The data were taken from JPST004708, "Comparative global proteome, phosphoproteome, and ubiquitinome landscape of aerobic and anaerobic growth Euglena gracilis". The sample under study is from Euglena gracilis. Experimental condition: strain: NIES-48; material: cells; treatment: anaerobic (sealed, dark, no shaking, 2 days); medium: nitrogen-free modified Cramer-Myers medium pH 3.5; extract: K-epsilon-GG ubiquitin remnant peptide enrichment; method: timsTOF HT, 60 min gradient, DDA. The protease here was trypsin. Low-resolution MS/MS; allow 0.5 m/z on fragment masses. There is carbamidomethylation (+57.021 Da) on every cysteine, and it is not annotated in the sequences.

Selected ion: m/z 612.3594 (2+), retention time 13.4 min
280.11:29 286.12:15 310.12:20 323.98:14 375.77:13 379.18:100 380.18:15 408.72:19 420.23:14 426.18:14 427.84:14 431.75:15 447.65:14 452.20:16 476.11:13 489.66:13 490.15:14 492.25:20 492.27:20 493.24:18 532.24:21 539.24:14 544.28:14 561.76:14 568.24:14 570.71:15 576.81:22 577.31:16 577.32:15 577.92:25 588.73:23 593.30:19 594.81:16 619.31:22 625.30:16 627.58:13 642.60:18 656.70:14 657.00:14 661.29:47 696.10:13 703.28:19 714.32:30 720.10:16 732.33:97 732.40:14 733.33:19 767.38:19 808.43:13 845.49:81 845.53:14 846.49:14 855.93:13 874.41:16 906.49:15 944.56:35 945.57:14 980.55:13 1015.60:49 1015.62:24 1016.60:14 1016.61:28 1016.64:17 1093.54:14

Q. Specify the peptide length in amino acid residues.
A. 13 residues in total.

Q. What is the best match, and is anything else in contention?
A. AHAVILATGATAK (confident)

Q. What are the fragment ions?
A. 280.11 (b3), 310.12 (y7++), 379.18 (b4), 380.18 (b4 iso1), 492.25 (b5), 576.81 (y12++), 619.31 (y7), 732.33 (y8), 845.49 (y9), 944.56 (y10), 945.57 (y10 iso1), 1015.60 (y11)